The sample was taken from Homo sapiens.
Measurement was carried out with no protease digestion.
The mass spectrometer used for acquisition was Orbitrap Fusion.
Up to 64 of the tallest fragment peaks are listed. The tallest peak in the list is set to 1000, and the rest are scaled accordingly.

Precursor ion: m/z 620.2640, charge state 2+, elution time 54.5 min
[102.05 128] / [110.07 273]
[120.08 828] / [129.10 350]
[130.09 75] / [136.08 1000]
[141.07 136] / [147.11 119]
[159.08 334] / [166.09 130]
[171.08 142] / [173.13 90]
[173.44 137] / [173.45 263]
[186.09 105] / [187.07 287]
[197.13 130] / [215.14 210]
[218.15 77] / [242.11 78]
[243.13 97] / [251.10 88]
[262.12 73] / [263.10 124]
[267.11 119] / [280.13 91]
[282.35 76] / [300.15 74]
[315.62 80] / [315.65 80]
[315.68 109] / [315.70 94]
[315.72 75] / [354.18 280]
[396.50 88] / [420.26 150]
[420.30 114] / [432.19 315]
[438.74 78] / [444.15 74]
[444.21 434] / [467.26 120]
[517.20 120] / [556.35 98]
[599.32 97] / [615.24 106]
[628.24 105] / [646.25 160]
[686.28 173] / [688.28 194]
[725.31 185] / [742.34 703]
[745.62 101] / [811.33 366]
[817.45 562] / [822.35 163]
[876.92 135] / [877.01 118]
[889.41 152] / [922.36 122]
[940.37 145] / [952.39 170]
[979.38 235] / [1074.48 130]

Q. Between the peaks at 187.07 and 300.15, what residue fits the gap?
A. The difference is 113.08, which corresponds to leucine or isoleucine (L/I), residue mass 113.08.

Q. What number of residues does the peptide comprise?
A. Residue count: 10.

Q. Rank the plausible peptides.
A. GELEDTYHEF 0.99

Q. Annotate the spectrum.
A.
- 102.05: E immonium
- 110.07: H immonium
- 120.08: F immonium
- 136.08: Y immonium
- 159.08: a2
- 166.09: y1
- 187.07: b2
- 300.15: b3
- 432.19: y3
- 517.20: int DTYH
- 811.33: y6
- 922.36: y7-H2O
- 940.37: y7